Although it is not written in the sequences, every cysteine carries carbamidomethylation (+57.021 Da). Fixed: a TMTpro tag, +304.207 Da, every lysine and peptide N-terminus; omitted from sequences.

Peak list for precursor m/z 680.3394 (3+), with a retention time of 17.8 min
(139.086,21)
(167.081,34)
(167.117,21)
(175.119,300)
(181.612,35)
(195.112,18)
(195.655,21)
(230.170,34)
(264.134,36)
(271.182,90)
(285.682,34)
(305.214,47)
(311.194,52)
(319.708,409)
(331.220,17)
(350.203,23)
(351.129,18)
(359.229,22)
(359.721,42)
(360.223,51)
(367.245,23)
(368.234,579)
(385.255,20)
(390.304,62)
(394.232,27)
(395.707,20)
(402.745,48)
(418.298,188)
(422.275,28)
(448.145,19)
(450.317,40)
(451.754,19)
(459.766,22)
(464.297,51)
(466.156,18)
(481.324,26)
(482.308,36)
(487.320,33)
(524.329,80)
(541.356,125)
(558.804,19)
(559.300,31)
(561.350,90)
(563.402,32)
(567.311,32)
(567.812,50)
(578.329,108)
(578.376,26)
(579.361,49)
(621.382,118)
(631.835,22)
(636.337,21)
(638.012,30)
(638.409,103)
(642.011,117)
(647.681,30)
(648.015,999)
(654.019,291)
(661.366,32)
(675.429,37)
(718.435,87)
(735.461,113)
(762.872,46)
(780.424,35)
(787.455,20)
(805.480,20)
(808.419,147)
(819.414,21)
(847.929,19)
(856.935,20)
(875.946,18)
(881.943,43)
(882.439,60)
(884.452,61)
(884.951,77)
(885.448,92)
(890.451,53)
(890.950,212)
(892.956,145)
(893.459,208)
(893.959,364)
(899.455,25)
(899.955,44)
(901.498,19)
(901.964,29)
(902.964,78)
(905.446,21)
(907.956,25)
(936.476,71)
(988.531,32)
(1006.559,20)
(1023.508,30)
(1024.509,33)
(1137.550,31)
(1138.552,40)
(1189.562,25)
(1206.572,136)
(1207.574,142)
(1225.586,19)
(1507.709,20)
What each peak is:
368.234,y6++
319.708,y5++
175.119,y1+
418.298,b1+
808.419,b4+
1207.574,b8-H3PO4+ isotope
1206.572,b8-H3PO4+
541.356,y4+
621.382,y5-NH3+
735.461,y6+
578.329,b2+
638.409,y5+
561.350,PPPIR internal
271.182,y4++
718.435,y6-NH3+
524.329,y4-NH3+
936.476,b5+
390.304,a1+
884.452,y7-H2O+
311.194,y5-NH3++
464.297,PPIR internal
402.745,y7-H3PO4++
305.214,whole tag
359.721,y6-NH3++
1138.552,b7+ isotope
780.424,a4+
1024.509,b6+ isotope
567.311,y10-H3PO4++
661.366,b3-H2O+
1137.550,b7+
647.681,parent-H3PO4+++
1023.508,b6+
367.245,PIR internal
631.835,y11-H3PO4++
459.766,y8-H3PO4++
167.117,PP-CO internal
195.112,PP internal
331.220,y2+
Assignment: ICTEQSNS[Phospho]PPPIRR
Match confidence: 0.99
Modifications: phosphorylation on S8
Theoretical neutral mass: 2037.9992 Da
Precursor mass error: -1.4 ppm
Explained intensity: 47%
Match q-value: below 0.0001
Species: Homo sapiens
Measured neutral mass: 2037.996 Da
Order not shown by the fragments: T3-E4, P11-I12

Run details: This one is from Homo sapiens. Sample conditions: strain: RPE1; material: cells; tmt mix: wild type and Cdh1 mutant, barasertib and untreated. The digestion used trypsin. Acquisition: HCD on Orbitrap Eclipse.